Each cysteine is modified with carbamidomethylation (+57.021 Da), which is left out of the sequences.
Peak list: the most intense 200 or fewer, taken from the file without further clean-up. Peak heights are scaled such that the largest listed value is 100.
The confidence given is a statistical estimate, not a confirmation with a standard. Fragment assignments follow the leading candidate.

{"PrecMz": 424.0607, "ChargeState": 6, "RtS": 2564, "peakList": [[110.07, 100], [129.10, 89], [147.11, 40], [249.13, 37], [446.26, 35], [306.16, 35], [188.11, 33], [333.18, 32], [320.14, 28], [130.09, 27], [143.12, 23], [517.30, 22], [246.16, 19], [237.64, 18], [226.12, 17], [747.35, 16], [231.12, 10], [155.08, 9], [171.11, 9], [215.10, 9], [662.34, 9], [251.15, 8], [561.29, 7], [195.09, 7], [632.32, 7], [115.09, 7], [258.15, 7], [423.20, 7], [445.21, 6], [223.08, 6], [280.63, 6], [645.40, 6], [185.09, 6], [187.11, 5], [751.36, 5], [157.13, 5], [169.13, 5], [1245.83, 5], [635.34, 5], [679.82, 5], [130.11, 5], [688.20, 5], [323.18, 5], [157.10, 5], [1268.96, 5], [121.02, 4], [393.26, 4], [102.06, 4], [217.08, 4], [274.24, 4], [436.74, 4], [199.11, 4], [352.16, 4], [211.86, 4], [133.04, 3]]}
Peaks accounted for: 102.06 [imm E] | 110.07 [imm H] | 129.10 [y(1)-H2O] | 130.09 [y(1)-NH3] | 130.11 [y(1)-H2O isotope] | 143.12 [int. GL-CO] | 147.11 [y(1)] | 155.08 [int. GP] | 157.10 [int. VG] | 171.11 [int. GL] | 187.11 [int. VD-CO] | 195.09 [int. HG] | 215.10 [int. VD] | 217.08 [int. TD] | 249.13 [b(2)-NH3] | 251.15 [b(5)-H2O^2] | 258.15 [y(2)-H2O] | 306.16 [b(3)-NH3] | 323.18 [b(3)] | 333.18 [y(3)] | 352.16 [int. HVD] | 423.20 [int. HVDA] | 446.26 [y(4)] | 517.30 [y(5)] | 632.32 [b(18)^3] | 645.40 [y(6)] | 751.36 [y(14)^2]
Leading candidate: KHGPVGLLHVDAHTDTTDKALGEK (confidence 90%)
Bond coverage: 7 of 23; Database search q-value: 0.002; Protein: Guanidino acid hydrolase, mitochondrial (AGMAT, Q9BSE5); Location: 175-198; Protein's organism: Homo sapiens; Precursor neutral mass: 2538.321 Da; Stretches of unproven order: K1-G3, P4-V10, D11-D18, G22-E23

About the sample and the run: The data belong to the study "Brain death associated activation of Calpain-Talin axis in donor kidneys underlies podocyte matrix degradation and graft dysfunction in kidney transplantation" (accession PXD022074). The sample was prepared from Homo sapiens. Conditions of this sample: run type: fraction series; material: kidney cortex biopsy, pooled; fraction: gel slice 16. The enzyme used for digestion was trypsin. The spectra were recorded on Q Exactive HF.